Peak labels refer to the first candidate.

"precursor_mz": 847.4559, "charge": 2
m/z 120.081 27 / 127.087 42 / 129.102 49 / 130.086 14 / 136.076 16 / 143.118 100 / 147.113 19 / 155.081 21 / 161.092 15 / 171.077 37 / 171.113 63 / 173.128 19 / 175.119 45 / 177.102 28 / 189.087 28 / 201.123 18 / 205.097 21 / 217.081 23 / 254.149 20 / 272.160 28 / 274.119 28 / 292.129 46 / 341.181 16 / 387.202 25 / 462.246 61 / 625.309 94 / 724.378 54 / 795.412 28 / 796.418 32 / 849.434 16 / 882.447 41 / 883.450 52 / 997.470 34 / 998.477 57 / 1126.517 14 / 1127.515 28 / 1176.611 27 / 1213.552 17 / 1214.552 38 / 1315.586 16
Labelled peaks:
  147.113 y1 +K
  1176.611 y10
  205.097 b2 +GF
  292.129 b3 +S
  129.102 y1-H2O
  130.086 y1-NH3
  274.119 b3-H2O
  387.202 b4-H2O
  177.102 a2
  120.081 immonium F
Peptide call: GFSLLSAEDK[Carboxymethyl]EALKK 20% / GFSLLSAEDKEALK[Carboxymethyl]K 15%
The peaks do not settle the modification site.

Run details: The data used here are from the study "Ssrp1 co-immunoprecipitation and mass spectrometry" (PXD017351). Species sampled: Mus musculus. Conditions of this sample: strain: E14 embryonic stem cells; material: cells; treatment: bait: 3HA-Ssrp1; extract: anti-HA immunoprecipitation. The peptides come from proteins digested with trypsin. Spectra were recorded on Q Exactive using HCD fragmentation.